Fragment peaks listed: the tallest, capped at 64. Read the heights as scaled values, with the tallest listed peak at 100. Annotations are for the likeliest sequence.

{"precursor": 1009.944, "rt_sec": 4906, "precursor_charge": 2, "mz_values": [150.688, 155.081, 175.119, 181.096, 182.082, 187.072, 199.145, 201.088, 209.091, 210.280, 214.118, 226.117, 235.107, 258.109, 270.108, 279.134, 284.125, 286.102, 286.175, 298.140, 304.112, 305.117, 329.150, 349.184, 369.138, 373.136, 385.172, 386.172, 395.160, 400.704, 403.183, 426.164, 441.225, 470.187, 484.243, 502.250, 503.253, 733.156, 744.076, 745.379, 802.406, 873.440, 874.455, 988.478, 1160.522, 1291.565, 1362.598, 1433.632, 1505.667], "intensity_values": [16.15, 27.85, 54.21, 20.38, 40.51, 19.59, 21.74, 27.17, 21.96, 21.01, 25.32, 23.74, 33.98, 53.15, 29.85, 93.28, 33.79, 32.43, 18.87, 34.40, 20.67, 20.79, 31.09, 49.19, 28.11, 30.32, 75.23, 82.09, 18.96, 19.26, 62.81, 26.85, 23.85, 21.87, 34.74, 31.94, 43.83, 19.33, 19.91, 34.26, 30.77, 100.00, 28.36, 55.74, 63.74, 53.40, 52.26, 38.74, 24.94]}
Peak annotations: 175.12 y1 | 214.12 internal-AAA | 226.12 internal-AGP | 258.11 b3 | 286.10 internal-ESS-H2O | 304.11 internal-ESS | 349.18 y3 | 373.14 b4 | 426.16 b5-H2O | 484.24 internal-PGIES | 745.38 y7 | 802.41 y8 | 873.44 y9 | 988.48 y10 | 1160.52 y12 | 1291.57 y13 | 1362.60 y14 | 1433.63 y15
Leading candidate: GAEDAAAAAMGDDAGPGIESSR (0.99)
Bond coverage: 12 of 21; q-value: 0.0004; Precursor neutral mass: 2017.873 Da

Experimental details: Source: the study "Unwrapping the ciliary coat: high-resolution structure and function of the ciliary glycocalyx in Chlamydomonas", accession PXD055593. Taxon: Chlamydomonas reinhardtii. Conditions of this sample: strain: M32; genotype: wild type; material: isolated cilia. The protein sample was treated with trypsin for digestion. The peptide ions were fragmented by HCD; the mass spectrometer was Q Exactive HF.